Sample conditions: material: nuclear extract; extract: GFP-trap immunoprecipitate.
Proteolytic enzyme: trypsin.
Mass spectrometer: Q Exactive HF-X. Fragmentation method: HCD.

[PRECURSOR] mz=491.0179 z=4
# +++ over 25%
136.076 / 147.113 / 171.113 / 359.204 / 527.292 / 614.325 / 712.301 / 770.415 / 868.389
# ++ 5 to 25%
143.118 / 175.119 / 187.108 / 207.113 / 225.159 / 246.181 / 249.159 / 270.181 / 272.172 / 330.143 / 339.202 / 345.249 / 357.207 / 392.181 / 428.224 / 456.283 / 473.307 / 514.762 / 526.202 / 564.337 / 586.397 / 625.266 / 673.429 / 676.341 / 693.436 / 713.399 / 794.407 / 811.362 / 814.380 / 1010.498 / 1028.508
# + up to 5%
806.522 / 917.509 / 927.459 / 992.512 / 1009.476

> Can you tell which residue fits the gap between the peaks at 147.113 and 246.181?
For a gap of 99.068, the match is valine (V), with residue mass 99.068.

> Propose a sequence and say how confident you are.
AYNKEAHLTPYSLQVVK
Posterior probability: 99%
Other candidates: none in contention

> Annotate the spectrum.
{"136.076": "imm Y", "147.113": "y1", "207.113": "a2", "246.181": "y2", "345.249": "y3", "456.283": "y4-NH3", "473.307": "y4", "514.762": "b9++", "586.397": "y5", "673.429": "y6", "814.380": "b7", "927.459": "b8", "1010.498": "b9-H2O", "1028.508": "b9"}

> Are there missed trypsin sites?
1, after K4.

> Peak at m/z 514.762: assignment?
The annotation at m/z 514.762 is b9++, which stands for the first 9 residues (AYNKEAHLT), charge 2+.

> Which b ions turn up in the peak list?
b7, b8 and b9.